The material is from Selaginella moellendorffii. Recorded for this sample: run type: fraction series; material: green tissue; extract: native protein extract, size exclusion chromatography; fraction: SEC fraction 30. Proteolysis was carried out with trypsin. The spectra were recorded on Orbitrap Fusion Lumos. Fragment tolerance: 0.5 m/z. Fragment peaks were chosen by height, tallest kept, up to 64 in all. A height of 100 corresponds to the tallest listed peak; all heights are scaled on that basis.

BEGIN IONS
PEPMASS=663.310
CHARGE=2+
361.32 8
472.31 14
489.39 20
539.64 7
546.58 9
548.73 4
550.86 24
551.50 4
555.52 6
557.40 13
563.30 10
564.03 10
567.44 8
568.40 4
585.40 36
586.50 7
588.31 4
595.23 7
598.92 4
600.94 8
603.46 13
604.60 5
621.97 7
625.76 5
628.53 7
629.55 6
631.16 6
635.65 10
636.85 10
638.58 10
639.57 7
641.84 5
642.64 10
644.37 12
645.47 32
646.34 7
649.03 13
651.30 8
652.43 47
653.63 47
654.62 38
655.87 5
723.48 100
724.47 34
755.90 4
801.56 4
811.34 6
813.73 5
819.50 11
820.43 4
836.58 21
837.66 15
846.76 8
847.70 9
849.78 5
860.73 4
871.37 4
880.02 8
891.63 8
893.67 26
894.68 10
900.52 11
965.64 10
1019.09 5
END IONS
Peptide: ESSEGIAYQWR
Estimated probability: 99%
PTMs: none | Molecular formula: C58H84N16O20 | Share of listed intensity explained: 46% | Cleavages seen: 8 of 10 | Neutral mass: 1324.605 Da | Order not fixed by the main ion series: S3-E4, W10-R11
Peak labels: 723.48 y5 | 652.43 y4 | 585.40 b6-H2O | 724.47 y5 iso1 | 893.67 y7 | 836.58 y6 | 489.39 y3 | 472.31 b5-H2O | 603.46 b6 | 819.50 b8-H2O | 965.64 b9 | 894.68 y7 iso1 | 546.58 y9-H2O++ | 361.32 y2 | 586.50 b6-H2O iso1 | 555.52 y9++ | 604.60 b6 iso1 | 820.43 b8-H2O iso1 | 598.92 y10++